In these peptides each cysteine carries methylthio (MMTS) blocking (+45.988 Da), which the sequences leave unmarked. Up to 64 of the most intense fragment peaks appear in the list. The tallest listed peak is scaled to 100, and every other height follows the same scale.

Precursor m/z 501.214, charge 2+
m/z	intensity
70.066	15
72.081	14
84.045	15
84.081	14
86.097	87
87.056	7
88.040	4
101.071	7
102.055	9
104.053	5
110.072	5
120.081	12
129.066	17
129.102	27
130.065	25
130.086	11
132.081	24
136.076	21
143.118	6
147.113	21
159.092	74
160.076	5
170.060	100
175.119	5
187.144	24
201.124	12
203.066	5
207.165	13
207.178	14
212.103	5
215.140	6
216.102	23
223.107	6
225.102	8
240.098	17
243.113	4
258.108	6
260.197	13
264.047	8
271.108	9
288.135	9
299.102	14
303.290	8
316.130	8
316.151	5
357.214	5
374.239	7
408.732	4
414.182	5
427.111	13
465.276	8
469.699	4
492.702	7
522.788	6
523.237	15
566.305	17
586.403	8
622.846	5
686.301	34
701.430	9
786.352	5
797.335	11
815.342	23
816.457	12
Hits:
#1 WEYCNLK	99%
Elemental formula: C45H64N10O12S2; Explained intensity: 46%; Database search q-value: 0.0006; From protein: Plasminogen (Plg, P20918); Residues: 446-452; Organism: Mus musculus
Ions assigned:
70.066	15	none
72.081	14	none
84.045	15	Imm-E-18
84.081	14	Imm-K-17
86.097	87	Imm-L/I
87.056	7	Imm-N
88.040	4	none
101.071	7	none
102.055	9	Imm-E
104.053	5	none
110.072	5	none
120.081	12	none
129.066	17	none
129.102	27	y1-18
130.065	25	none
130.086	11	y1-17
132.081	24	none
136.076	21	Imm-Y
143.118	6	none
147.113	21	y1
159.092	74	Imm-W
160.076	5	none
170.060	100	none
175.119	5	none
187.144	24	none
201.124	12	none
203.066	5	none
207.165	13	none
207.178	14	none
212.103	5	none
215.140	6	none
216.102	23	none
223.107	6	none
225.102	8	none
240.098	17	none
243.113	4	none
258.108	6	none
260.197	13	y2
264.047	8	none
271.108	9	none
288.135	9	a2
299.102	14	none
303.290	8	none
316.130	8	b2
316.151	5	none
357.214	5	y3-17
374.239	7	y3
408.732	4	none
414.182	5	none
427.111	13	int(YCN)
465.276	8	none
469.699	4	none
492.702	7	parent-17^2+
522.788	6	none
523.237	15	y4
566.305	17	none
586.403	8	none
622.846	5	none
686.301	34	y5
701.430	9	none
786.352	5	none
797.335	11	y6-18
815.342	23	y6
816.457	12	none

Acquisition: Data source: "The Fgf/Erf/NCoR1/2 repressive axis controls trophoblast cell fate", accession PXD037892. The sample is from Mus musculus. Recorded for this sample: strain: TSGFP trophoblast stem cell line; material: trophoblast stem cells; genotype: Tbl1x-3xFlag overexpression; treatment: PD0325901; dose: 3 µM; extract: anti-FLAG co-immunoprecipitation of nuclear extract, on-bead digest; method: Q Exactive HF. Peptides were produced with trypsin as the protease. Precursor fragmentation: HCD.